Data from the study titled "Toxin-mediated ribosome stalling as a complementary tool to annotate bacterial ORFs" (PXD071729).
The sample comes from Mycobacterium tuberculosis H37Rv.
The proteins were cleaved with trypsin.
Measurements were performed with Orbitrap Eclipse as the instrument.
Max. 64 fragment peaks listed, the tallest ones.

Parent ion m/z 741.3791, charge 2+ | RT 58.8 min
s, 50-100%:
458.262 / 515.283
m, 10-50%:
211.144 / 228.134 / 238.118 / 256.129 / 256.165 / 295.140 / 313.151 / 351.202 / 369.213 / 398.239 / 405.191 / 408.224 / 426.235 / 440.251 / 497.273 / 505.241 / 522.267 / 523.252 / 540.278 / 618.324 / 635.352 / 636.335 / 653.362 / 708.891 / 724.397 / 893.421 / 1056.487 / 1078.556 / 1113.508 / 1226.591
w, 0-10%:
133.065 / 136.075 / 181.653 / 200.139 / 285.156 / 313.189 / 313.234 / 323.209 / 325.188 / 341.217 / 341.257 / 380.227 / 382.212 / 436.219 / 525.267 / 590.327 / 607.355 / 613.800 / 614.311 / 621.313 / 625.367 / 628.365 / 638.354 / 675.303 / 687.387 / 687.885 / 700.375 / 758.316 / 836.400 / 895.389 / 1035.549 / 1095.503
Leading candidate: VGVIGYGSQGHAHSL
Estimated probability: 0.90
Alternatives: n/a
Modified residues: none
Chemical formula: C65H100N20O20
Monoisotopic mass: 1480.7423 Da
Error: +0.9 ppm
Intensity explained: 14%
Backbone bonds with an ion: 6 of 14
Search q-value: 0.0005
Protein: Ketol-acid reductoisomerase (NADP(+)) (ilvC, P9WKJ7)
Species: Mycobacterium tuberculosis
Neutral mass: 1480.744 Da
Explained peaks: 136.075 -> imm(Y), 256.165 -> b3, 613.800 -> y12^2+, 621.313 -> y6, 836.400 -> y8, 893.421 -> y9, 1056.487 -> y10, 1095.503 -> y11-H2O, 1113.508 -> y11, 1226.591 -> y12